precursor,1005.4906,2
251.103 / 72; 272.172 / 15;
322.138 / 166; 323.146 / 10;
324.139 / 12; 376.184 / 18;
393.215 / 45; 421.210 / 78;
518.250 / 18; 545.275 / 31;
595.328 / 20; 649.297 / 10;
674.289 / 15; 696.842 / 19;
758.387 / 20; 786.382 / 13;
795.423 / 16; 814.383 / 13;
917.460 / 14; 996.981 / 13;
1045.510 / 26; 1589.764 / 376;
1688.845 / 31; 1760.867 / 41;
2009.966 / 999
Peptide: SYAVPTFAQEGTYHSVPR (0.90)
Mass error: +1.2 ppm; Cleavages seen: 7 of 17; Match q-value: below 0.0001; Protein: Phosphatidylinositol 4,5-bisphosphate 5-phosphatase INP54 (INP54, Q08227); Location: 287-304; Organism: Saccharomyces cerevisiae; Precursor neutral mass: 2008.967 Da; Stretches of unproven order: S1-Y2, P5-Q9, E10-T12, H14-V16, P17-R18
Explained peaks: 2009.966 [p]; 1589.764 [y14]; 322.138 [b3]; 421.210 [b4]; 251.103 [b2]; 393.215 [a4]; 1688.845 [y15]; 545.275 [int(PTFAQ)]; 1045.510 [y9]; 758.387 [y6]; 595.328 [y5]; 272.172 [y2]; 786.382 [y14-H2O 2+]; 996.981 [p-NH3 2+]

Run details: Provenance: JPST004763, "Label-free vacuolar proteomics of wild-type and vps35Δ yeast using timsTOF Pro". Sample organism: Saccharomyces cerevisiae. Sample details: strain: BY4741; material: isolated vacuoles; genotype: wild type; time: stationary phase. Digestion: trypsin. For these measurements the instrument was timsTOF Pro.